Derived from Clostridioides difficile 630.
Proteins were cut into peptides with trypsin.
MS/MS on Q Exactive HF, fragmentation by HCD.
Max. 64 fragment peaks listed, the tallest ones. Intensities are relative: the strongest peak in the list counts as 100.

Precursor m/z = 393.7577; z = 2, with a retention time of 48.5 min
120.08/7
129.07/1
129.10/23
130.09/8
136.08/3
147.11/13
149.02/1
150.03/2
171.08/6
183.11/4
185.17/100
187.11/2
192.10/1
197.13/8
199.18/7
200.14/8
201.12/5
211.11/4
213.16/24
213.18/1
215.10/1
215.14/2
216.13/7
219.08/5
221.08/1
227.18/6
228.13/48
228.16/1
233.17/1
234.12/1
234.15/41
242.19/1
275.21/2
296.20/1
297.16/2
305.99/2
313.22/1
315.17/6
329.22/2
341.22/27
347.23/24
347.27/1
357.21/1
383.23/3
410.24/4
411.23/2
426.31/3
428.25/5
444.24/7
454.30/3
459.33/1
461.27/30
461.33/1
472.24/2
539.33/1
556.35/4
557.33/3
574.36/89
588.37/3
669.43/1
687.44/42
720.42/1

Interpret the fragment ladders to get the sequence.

A precursor at m/z 393.7577 with charge 2+ means a neutral mass of 785.501 Da.

y ions, from the C-terminus, starting at water plus a proton (19.018):
y1 147.11: +128.09 = K
y2 234.15: +87.04 = S
y3 347.23: +113.08 = L/I
y4 461.27: +114.04 = N
y5 574.36: +113.09 = L/I
y6 687.44: +113.08 = L/I
From: last y ion; to: whole peptide (MH+); difference: 99.07 = V

The spectrum matches VLLNLSK, whose calculated mass is 785.501 Da. Caveat: nothing in these steps tells L from I.

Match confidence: fairly high, 90%
Close rivals: VILNLSK (very low, 10%)
Peak assignments under the best match: 129.10 y1-H2O | 130.09 y1-NH3 | 147.11 y1 | 183.11 int(LS-H2O) | 185.17 a2 | 199.18 int(LL-CO) | 200.14 int(LN-CO) | 201.12 int(LS) | 213.16 b2 | 216.13 y2-H2O | 227.18 int(LL) | 228.13 int(LN) | 234.15 y2 | 297.16 int(NLS-H2O) | 315.17 int(NLS) | 329.22 y3-H2O | 341.22 int(LLN) | 347.23 y3 | 428.25 int(LNLS) | 444.24 y4-NH3 | 454.30 int(LLNL) | 461.27 y4 | 556.35 y5-H2O | 557.33 y5-NH3 | 574.36 y5 | 669.43 y6-H2O | 687.44 y6